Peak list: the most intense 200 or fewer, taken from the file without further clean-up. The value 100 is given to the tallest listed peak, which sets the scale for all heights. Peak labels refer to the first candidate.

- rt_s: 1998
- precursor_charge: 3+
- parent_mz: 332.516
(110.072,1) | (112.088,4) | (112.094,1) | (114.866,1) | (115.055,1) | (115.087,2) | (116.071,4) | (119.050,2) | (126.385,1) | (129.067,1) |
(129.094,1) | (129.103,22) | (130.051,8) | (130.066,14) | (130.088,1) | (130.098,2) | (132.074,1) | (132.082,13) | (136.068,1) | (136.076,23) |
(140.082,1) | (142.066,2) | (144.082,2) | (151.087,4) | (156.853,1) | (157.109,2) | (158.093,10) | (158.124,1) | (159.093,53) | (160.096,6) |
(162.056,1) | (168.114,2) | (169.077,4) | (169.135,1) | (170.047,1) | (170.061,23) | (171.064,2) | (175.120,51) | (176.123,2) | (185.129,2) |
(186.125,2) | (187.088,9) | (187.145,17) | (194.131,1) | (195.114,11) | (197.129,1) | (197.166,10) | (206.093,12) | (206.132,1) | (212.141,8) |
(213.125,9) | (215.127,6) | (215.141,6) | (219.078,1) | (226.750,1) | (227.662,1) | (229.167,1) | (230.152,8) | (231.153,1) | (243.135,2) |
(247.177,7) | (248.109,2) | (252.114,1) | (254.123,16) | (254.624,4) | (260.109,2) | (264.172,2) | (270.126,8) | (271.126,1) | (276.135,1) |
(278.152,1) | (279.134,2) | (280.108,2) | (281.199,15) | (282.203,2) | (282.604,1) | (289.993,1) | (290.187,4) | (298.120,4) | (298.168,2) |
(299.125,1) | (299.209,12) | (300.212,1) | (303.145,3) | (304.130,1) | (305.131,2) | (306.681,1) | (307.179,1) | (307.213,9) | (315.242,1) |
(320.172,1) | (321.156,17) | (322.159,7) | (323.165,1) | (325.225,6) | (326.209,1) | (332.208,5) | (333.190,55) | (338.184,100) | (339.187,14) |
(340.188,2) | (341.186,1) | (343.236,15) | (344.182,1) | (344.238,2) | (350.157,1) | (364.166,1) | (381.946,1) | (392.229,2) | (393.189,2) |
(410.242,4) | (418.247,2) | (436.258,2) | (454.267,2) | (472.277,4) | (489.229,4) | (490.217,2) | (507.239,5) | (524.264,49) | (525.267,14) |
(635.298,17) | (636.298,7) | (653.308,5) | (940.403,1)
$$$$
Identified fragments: imm(R-NH3) (112.088), imm(Y) (136.076), y1-H2O (157.109), y1-NH3 (158.093), imm(W) (159.093), imm(W) isotope (160.096), y1 (175.120), y1 isotope (176.123), int(TI-CO) (187.145), int(TI-H2O) (197.129), b2-H2O (212.141), b2-NH3 (213.125), int(TI) (215.141), b2 (230.152), b2 isotope (231.153), int(IE) (243.135), y3-NH3++ (254.123), y3-NH3++ isotope (254.624), a3 (315.242), y2-H2O (320.172), y2-NH3 (321.156), y2-NH3 isotope (322.159), y2-NH3 2nd isotope (323.165), b3-H2O (325.225), b3-NH3 (326.209), y2 (338.184), y2 isotope (339.187), y2 2nd isotope (340.188), b3 (343.236), int(TIE) (344.182), b3 isotope (344.238), b4-H2O (454.267), b4 (472.277), y3-NH3 (507.239), y3 (524.264), y3 isotope (525.267), y4-H2O (635.298), y4-H2O isotope (636.298), y4 (653.308)
Top hit: KTIEWYR (99%)
PTMs: none; Formula: C47H70N12O12; Species: Homo sapiens; Neutral mass: 994.526 Da; Residues whose order the peaks leave open: K1-T2

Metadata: Species sampled: Homo sapiens. Proteolysis was carried out with trypsin. MS2 fragmentation method: HCD.